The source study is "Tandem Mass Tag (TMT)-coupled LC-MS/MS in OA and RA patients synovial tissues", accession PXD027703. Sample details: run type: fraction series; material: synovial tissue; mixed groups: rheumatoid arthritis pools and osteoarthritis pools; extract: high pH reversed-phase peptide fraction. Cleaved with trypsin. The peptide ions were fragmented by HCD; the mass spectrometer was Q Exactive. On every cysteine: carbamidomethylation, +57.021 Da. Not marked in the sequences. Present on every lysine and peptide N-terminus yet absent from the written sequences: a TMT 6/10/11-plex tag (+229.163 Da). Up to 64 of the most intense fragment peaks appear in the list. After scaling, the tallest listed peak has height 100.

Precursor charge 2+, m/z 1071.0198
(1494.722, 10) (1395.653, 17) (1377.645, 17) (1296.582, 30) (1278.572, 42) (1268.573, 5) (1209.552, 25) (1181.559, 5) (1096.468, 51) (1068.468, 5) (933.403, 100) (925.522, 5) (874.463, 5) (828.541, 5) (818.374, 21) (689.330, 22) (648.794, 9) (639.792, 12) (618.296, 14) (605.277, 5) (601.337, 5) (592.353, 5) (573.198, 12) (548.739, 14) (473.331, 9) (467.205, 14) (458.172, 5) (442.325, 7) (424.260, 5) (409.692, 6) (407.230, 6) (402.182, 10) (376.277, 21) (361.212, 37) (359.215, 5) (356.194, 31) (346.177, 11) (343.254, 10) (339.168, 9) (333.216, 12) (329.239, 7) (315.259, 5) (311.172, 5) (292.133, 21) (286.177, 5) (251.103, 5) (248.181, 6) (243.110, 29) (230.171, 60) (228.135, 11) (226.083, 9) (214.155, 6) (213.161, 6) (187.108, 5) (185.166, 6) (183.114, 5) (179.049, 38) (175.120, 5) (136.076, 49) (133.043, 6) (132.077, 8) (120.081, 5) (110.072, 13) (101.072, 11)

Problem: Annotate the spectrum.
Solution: 179.049: y1, 292.133: y2, 361.212: b1, 618.296: b3, 689.330: b4, 818.374: b5, 933.403: b6, 1096.468: b7, 1209.552: b8, 1296.582: b9, 1395.653: b10, 1494.722: b11, 402.182: y3-H2O, 1278.572: b9-H2O, 1377.645: b10-H2O, 333.216: a1, 1068.468: a7, 1181.559: a8, 185.166: internal VL-CO, 187.108: internal SV, 213.161: internal VL, 228.135: internal LN, 243.110: internal NQ, 286.177: internal SVV, 356.194: internal LNQ, 458.172: internal PCAE, 573.198: internal PCAED, 101.072: Imm-Q, 133.043: Imm-C(cam), 136.076: Imm-Y, 230.171: intact tag

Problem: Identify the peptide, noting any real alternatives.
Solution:
- MPCAEDYLSVVLNQLC 99%

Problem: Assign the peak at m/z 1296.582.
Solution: Ion: b9. m/z: 1296.582. Corresponds to the first 9 residues (MPCAEDYLS), charge 1+.

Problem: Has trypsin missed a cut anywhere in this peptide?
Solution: There are none.

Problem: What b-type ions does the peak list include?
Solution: b1, b3, b4, b5, b6, b7, b8, b9, b10 and b11.